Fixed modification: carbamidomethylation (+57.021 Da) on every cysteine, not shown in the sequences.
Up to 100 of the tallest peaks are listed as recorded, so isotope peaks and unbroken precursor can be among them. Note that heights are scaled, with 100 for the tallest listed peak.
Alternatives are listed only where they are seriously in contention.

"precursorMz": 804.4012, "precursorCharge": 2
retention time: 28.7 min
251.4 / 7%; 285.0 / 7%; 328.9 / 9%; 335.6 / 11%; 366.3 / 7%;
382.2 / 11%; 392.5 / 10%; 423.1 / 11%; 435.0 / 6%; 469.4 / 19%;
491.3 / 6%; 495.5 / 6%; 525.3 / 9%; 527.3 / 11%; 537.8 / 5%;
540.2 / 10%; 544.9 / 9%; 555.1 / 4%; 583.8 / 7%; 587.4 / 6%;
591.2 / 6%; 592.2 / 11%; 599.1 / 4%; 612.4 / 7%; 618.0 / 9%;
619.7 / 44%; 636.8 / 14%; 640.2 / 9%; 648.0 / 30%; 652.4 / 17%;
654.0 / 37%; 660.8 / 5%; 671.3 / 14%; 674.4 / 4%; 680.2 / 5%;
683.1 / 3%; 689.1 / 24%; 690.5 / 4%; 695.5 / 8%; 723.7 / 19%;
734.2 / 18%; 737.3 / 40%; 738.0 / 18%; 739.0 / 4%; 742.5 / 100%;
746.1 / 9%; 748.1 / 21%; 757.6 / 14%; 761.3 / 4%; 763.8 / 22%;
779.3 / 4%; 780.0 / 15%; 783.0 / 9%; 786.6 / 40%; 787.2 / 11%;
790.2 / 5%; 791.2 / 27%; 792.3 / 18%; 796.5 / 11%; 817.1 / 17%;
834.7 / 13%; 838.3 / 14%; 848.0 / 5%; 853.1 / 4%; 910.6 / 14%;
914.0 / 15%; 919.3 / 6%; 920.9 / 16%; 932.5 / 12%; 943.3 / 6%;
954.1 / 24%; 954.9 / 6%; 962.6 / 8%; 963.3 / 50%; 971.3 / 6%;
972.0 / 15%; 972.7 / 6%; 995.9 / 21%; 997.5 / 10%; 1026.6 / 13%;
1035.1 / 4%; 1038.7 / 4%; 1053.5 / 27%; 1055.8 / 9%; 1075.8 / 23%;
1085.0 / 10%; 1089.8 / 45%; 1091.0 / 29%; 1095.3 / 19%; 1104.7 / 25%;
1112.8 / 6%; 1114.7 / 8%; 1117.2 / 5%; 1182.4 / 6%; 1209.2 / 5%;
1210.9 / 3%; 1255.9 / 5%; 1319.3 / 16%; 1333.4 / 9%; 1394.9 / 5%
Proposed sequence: VNDLIVYGNEGVCR
Confidence: 0.99
Elemental formula: C68H110N20O23S | Bonds covered: 6 of 13 | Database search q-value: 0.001 | Protein match: CarD family transcriptional regulator (C8U37_11287, A0A2T5IJ16) | Protein's organism: Trichococcus patagoniensis | Precursor neutral mass: 1606.788 Da | Stretches of unproven order: V1-D3, N9-E10, G11-R14
Labelled peaks: b3 (328.9), y9²⁺ or a5 (527.3), b5 (555.1), y11²⁺ (640.2), b6 (654.0), y6 (734.2), y7 (791.2), b7 (817.1), y8 (954.1), y8 M+1 (954.9), b9-NH3 (971.3), y9 (1053.5), b10 (1117.2)

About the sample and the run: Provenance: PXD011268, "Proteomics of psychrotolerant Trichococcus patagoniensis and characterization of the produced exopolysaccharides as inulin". Biological source: Trichococcus patagoniensis. The sample: strain: DSM 18806T; material: cells; treatment: growth at 0 °C; extract: French press lysate, in-gel tryptic digest; fraction: gel slice d. The proteins had been digested by trypsin. MS instrument: LTQ Orbitrap | fragmentation: CID. MS2 resolution: low (0.5 m/z tolerance).